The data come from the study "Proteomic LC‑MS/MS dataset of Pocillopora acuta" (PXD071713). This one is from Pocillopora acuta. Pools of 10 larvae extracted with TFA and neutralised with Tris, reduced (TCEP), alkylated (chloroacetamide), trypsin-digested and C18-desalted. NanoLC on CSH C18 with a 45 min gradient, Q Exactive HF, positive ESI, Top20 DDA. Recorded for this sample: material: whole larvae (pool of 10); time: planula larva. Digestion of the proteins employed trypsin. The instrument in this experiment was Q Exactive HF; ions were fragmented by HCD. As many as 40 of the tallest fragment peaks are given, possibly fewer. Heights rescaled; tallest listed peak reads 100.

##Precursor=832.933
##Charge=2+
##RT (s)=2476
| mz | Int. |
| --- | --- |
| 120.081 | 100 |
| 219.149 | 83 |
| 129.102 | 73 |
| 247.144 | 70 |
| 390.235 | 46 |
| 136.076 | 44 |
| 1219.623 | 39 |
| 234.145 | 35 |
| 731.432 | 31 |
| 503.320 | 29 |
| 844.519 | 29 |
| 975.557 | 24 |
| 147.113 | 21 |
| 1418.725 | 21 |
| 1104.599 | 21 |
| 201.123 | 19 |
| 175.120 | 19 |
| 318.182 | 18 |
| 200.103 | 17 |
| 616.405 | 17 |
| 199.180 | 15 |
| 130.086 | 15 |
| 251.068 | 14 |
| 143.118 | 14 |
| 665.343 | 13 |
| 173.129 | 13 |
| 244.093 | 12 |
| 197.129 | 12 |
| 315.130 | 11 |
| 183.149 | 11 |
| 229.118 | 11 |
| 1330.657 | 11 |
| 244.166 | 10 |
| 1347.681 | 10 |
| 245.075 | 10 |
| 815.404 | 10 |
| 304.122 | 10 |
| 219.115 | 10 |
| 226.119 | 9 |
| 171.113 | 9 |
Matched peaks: 120.081: Imm-F, 219.149: a2, 129.102: y1-H2O, 247.144: b2, 390.235: y4, 1219.623: y11, 234.145: y2, 731.432: y7, 503.320: y5, 844.519: y8, 975.557: y9, 147.113: y1, 1418.725: y13, 1104.599: y10, 201.123: internal ID-CO, 318.182: b3, 200.103: internal AQ, 616.405: y6, 130.086: y1-NH3, 143.118: internal IG-CO, 665.343: y12-H2O++, 244.093: internal QD, 315.130: internal AQD, 229.118: internal ID, 1330.657: y12-NH3, 1347.681: y12, 245.075: internal DE, 219.115: internal FA, 171.113: internal IG
Call: VFAQDEMIDIIGVSK
Certainty: 0.99
PTMs: none
Formula: C74H121N17O24S
Monoisotopic mass: 1663.8491 Da
Explained intensity: 83%
Bond coverage: 12 of 14
Source protein: 60S ribosomal protein L3 (pdam_00011824, A0A3M6TAM5)
Position in protein: 223-237
Precursor neutral mass: 1663.851 Da